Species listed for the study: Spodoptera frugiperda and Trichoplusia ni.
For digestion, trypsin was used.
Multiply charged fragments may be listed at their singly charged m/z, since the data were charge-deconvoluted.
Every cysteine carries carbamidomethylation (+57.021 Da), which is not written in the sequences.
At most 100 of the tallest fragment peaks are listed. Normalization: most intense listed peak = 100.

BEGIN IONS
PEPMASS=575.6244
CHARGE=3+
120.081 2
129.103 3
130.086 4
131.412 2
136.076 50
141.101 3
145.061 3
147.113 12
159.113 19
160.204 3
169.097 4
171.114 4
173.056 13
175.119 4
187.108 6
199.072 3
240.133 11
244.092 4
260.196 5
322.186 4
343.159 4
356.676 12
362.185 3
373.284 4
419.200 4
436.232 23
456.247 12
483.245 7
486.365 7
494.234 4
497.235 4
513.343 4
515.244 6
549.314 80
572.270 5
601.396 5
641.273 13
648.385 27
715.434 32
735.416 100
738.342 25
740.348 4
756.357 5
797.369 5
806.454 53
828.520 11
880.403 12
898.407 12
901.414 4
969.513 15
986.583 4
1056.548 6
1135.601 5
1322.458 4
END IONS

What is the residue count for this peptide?
Peptide length = 17 residues.

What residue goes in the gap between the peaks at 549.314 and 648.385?
Observed difference: 99.071. Matching residue: valine (V). Residue mass: 99.068.

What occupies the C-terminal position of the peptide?
The residue is arginine (R).

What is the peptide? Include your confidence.
- VSAEGAGPSYASVLNFR | confident

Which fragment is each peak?
y6+ = 735.416, y4+ = 549.314, y7+ = 806.454, immonium Y = 136.076, y5+ = 648.385, b9-H2O+ = 738.342, y3+ = 436.232, a2+ = 159.113, y8+ = 969.513, b3-H2O+ = 240.133, b2+ = 187.108, b6+ = 515.244, y9+ = 1056.548, b7+ = 572.270, y10-H2O+ = 1135.601, b9+ = 756.357, b10-H2O+ = 901.414, y1+ = 175.119, b2-H2O+ = 169.097, y2+ = 322.186, b6-H2O+ = 497.235, y3-NH3+ = 419.200, immonium F = 120.081

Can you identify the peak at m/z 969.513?
For m/z 969.513, the assignment is y8+: the last 8 residues (YASVLNFR), charge 1+.